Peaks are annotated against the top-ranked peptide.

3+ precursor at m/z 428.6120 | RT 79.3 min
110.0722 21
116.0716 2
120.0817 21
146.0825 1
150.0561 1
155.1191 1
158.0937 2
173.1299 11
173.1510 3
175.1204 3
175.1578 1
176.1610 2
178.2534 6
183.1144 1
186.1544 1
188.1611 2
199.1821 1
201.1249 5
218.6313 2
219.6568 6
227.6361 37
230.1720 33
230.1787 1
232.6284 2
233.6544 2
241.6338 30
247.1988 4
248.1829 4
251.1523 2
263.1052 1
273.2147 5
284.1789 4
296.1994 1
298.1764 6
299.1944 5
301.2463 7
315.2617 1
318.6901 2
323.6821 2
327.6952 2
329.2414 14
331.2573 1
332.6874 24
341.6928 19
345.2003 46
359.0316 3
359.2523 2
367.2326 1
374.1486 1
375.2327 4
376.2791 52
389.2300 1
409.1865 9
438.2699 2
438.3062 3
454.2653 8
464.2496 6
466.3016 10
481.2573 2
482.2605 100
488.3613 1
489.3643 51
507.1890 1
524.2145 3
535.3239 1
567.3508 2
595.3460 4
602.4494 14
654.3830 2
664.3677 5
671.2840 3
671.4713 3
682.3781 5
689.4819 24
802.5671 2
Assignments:
  482.2605 b2
  376.2791 y1
  489.3643 y2
  345.2003 b1
  230.1720 whole tag
  241.6338 b2++
  689.4819 y4
  332.6874 b4-H2O++
  110.0722 immonium H
  341.6928 b4++
  602.4494 y3
  173.1299 int LS-CO
  454.2653 a2
  298.1764 b3++
  464.2496 b2-H2O
  682.3781 b4
  201.1249 int LS
  664.3677 b4-H2O
  595.3460 b3
  671.4713 y4-H2O
  251.1523 int HL
  232.6284 b2-H2O++
  654.3830 a4
  359.2523 y1-NH3
  567.3508 a3
  802.5671 y5
  389.2300 b5-H2O++
  183.1144 int LS-H2O
Sequence: [TMT6plex]-N[Deamidated]HLSLLK[TMT6plex]
Posterior probability: 99%
Mods: a TMT 6/10/11-plex tag on the N-terminus, deamidation on N1 and a TMT 6/10/11-plex tag on K7; Elemental formula: C53[13C]8H104N12[15N]2O15; Theoretical neutral mass: 1282.8015 Da; Precursor mass error: +9.9 ppm; Explained intensity: 71%; Bond coverage: 6 of 6; Source protein: Aldehyde dehydrogenase (Dhaf_2181, B8FSK4); Protein positions: 446-452; Taxon: Desulfitobacterium hafniense; Neutral mass: 1282.814 Da; Order not shown by the fragments: none

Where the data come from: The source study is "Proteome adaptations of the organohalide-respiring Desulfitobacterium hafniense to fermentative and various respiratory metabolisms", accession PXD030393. Sample from Desulfitobacterium hafniense DCB-2. Sample details: strain: DCB-2; material: cells; extract: OFF-Gel peptide fraction; fraction: 09. Protein digestion was performed with trypsin. Mass spectrometer: Orbitrap Fusion Lumos. Fragmentation method: HCD.